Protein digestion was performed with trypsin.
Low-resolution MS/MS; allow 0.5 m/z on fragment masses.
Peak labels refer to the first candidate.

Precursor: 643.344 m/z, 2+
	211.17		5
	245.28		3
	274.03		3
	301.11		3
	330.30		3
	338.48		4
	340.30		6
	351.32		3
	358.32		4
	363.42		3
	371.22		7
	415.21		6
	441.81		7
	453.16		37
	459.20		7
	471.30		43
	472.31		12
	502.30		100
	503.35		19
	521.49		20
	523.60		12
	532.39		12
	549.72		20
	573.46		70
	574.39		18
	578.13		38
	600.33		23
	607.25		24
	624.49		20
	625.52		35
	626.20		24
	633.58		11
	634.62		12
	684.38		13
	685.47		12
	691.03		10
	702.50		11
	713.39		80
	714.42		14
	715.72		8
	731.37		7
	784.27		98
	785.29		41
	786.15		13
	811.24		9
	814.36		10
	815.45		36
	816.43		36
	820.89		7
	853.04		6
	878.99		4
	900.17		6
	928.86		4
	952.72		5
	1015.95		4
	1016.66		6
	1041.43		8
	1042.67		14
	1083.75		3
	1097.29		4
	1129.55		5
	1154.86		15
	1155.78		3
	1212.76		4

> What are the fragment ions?
245.28: y2, 502.30: y4, 573.46: y5, 815.45: y7, 1129.55: y10, 358.32: b3, 471.30: b4, 600.33: b5, 713.39: b6, 1041.43: b9, 340.30: b3-H2O, 330.30: a3, 634.62: precursor-H2O^2+, 472.31: b4 isotope, 503.35: y4 isotope, 574.39: y5 isotope, 714.42: b6 isotope

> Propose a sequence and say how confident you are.
(+43.01)-INSIEIAPC(+57.02)LL, strong

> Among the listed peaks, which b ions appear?
b3, b4, b5, b6 and b9.

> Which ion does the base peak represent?
The peak at m/z 502.30 is assigned to y4, which represents the last 4 residues (PCLL), charge 1+.

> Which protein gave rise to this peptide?
Large ribosomal subunit protein bL21m (MRPL21, Q7Z2W9, Homo sapiens), residues 195 to 205.